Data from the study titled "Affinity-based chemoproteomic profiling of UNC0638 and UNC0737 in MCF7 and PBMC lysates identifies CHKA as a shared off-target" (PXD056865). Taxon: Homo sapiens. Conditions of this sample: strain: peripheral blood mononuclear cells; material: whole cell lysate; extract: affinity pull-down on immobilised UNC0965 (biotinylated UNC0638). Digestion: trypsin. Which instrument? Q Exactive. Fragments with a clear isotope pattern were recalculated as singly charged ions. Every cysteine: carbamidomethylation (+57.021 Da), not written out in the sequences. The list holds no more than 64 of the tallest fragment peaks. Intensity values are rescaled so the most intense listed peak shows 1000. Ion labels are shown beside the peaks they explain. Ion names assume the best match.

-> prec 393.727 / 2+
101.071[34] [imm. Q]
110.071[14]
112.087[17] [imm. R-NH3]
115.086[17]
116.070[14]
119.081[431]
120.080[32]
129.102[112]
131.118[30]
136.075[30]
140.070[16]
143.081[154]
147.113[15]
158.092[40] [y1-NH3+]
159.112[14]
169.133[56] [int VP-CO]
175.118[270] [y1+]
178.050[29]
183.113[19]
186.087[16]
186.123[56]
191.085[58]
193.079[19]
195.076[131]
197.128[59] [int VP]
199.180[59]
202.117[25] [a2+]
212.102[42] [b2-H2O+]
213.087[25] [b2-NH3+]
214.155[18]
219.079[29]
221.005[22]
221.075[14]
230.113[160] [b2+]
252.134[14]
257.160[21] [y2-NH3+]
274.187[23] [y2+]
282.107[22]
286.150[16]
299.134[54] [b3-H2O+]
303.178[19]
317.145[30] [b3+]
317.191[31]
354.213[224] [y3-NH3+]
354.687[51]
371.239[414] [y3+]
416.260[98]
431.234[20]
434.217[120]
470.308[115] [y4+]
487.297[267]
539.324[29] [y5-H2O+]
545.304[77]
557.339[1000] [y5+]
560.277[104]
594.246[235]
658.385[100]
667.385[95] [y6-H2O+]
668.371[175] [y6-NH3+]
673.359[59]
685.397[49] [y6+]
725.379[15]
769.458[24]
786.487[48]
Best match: TQSVPVR
Reliability: almost certain
Competing matches: none
Mods: none; From protein: RAS protein activator like-3 (RASAL3, Q86YV0); Neutral mass: 785.439 Da; Stretches of unproven order: none